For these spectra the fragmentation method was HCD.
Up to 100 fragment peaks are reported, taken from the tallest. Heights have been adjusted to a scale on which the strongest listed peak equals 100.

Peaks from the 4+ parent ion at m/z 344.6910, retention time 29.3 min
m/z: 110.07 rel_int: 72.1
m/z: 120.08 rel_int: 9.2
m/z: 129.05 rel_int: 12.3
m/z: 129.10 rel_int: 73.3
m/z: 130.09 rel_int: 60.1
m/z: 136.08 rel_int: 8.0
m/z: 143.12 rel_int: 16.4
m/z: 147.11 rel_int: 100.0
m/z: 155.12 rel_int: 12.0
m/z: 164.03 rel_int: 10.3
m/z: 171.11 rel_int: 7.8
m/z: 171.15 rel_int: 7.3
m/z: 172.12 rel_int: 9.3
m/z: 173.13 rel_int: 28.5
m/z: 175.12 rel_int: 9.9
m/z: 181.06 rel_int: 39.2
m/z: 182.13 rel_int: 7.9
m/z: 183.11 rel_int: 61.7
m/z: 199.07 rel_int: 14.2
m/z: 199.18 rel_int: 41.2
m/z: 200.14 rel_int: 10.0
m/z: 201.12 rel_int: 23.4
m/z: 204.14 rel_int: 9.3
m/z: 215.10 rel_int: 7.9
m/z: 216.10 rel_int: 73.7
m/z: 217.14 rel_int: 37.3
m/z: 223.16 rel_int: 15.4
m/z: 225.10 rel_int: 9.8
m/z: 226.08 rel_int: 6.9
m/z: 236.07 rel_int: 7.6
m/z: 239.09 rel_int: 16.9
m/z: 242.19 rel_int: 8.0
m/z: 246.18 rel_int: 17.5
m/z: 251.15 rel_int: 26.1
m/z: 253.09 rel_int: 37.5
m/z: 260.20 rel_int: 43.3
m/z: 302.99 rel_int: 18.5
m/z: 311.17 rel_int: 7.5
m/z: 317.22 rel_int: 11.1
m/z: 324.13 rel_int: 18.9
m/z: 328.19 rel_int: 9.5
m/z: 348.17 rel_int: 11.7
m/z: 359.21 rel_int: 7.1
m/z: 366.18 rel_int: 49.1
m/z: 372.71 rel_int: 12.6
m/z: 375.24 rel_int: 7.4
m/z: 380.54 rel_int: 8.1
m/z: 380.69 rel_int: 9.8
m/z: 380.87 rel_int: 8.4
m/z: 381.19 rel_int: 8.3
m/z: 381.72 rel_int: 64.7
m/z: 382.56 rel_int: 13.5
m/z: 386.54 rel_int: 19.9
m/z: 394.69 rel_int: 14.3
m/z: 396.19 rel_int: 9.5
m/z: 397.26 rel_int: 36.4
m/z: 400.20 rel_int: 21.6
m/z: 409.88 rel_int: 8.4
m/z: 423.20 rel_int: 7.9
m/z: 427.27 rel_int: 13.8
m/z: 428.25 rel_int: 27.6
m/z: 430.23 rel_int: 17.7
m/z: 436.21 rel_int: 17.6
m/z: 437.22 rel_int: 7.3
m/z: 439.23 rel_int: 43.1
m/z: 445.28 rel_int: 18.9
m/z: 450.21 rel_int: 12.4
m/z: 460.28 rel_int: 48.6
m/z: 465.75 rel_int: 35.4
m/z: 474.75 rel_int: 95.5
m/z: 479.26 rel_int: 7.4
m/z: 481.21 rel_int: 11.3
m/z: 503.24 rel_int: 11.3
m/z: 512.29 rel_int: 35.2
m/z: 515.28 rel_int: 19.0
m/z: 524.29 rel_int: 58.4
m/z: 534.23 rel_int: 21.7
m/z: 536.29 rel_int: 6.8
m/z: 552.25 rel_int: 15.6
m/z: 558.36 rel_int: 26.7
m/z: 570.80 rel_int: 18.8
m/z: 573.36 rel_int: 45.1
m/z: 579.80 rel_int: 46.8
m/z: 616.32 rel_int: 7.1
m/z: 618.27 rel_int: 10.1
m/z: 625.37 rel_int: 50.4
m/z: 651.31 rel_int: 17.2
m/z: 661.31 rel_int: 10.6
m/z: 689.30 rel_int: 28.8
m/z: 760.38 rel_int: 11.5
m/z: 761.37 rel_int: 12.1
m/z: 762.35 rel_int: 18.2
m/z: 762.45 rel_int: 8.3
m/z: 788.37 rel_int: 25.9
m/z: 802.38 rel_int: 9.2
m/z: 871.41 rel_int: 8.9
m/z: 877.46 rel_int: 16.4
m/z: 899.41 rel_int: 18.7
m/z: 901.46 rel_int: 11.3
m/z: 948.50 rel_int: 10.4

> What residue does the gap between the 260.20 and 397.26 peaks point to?
Observed difference: 137.06. Matching residue: histidine (H). Residue mass: 137.06.

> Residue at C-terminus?
Lysine, written K.

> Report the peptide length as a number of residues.
12 residues in total.

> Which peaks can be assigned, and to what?
y_1 (147.11), y_2 (260.20), y_3 (397.26), y_4 (512.29), y_5 (625.37), y_6^2 (381.72), y_7 (877.46), y_7^2 (439.23), y_8 (948.50), y_8^2 (474.75), y_9^2 (524.29), b_2 (201.12), b_4 (428.25), y_1-H2O (129.10), y_1-NH3 (130.09), y_2-H2O (242.19), y_6-H2O^2 (372.71), y_7-H2O^2 (430.23), y_8-H2O^2 (465.75), y_9-H2O^2 (515.28), y_10-NH3^2 (579.80), b_2-H2O (183.11), b_3-H2O (311.17), a_2 (173.13), internal-VA-CO (143.12), internal-VA (171.11), internal-SQ (216.10), internal-HL-CO (223.16), internal-DH-CO (225.10), internal-HL (251.15), internal-DH (253.09), internal-ADH (324.13), internal-DHL (366.18), internal-VADH (423.20), internal-ADHL (437.22), internal-LDHI (479.26), internal-DHLD (481.21), imm. H (110.07)

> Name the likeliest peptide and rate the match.
LSQVADHLDHIK 99%